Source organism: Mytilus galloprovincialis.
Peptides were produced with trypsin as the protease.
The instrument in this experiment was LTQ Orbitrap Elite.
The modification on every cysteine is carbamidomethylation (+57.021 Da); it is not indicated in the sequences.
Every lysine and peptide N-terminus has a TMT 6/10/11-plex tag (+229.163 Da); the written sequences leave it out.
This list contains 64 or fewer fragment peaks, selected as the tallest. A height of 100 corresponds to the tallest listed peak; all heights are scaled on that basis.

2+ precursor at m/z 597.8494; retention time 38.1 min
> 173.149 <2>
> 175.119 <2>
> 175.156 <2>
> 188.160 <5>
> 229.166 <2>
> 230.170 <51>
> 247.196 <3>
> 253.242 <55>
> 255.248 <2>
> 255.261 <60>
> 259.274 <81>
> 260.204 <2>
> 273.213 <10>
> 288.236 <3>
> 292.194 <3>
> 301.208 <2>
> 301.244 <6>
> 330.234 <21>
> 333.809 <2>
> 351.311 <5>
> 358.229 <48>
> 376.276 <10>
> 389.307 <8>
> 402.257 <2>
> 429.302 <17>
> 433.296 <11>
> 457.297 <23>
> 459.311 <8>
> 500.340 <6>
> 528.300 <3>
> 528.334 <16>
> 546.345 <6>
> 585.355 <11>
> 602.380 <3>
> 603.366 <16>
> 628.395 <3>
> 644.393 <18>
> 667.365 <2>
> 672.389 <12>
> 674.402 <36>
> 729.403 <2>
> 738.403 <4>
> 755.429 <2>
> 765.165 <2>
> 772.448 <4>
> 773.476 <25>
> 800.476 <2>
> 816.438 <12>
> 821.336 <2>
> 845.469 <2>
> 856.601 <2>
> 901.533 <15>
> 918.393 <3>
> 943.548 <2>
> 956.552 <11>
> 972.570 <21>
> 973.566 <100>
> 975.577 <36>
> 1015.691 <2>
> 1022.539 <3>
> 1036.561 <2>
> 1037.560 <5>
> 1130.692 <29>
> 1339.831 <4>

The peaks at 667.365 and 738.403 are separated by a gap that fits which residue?
Spacing 71.038 -> alanine (A), residue mass 71.037.

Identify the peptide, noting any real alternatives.
QVAGSM(ox)K
ID confidence: 98%

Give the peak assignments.
ion	m/z
y1	376.276
y4	667.365
y5	738.403
b1	358.229
b2	457.297
b3	528.334
b4	585.355
b5	672.389
y2-CH4SO	459.311
y3-CH4SO	546.345
y4-CH4SO	603.366
y5-CH4SO	674.402
y6-CH4SO	773.476
b6-CH4SO	755.429
a1	330.234
a2	429.302
a3	500.340
a5	644.393
whole tag	230.170

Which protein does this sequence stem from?
ATP synthase subunit alpha (MGAL_10B056553, A0A8B6CRC1), residues 426 to 432.

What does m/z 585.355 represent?
The annotation at m/z 585.355 is b4, which stands for the first 4 residues (QVAG), charge 1+.

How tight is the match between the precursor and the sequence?
The computed m/z is 597.8495; the error is therefore -0.1 ppm.

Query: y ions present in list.
y1, y4 and y5.